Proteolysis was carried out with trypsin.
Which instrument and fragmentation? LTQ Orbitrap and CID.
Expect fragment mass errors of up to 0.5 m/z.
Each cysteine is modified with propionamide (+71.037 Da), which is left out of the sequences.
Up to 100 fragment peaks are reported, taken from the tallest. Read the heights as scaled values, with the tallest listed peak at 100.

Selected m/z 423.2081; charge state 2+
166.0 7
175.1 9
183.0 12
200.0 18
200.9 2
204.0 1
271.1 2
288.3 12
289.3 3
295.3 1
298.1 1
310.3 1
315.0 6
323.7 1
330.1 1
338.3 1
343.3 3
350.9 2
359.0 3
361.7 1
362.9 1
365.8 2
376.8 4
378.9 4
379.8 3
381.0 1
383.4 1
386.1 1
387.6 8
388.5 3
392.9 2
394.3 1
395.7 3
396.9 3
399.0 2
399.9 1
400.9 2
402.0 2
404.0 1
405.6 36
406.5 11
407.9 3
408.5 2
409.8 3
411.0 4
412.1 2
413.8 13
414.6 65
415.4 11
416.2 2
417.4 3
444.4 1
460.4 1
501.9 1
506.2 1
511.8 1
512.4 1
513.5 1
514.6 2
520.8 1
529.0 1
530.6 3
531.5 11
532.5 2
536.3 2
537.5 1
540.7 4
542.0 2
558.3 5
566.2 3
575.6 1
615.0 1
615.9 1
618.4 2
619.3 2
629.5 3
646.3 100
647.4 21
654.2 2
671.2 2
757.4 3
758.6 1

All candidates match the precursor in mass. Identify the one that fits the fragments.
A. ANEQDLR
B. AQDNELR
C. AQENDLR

B fits best. Tally of matched b and y ions: 7 for A, 11 for B and 8 for C.

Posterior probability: 99%
Annotated peaks: y1 at 175.1, y2 at 288.3, y3 at 417.4, y4 at 531.5, y5 at 646.3, b2 at 200.0, b5 at 558.3, y6-NH3 at 757.4, b2-NH3 at 183.0, p-H2O 2+ at 414.6, y4 13C at 532.5, y5 13C at 647.4, y6-NH3 13C at 758.6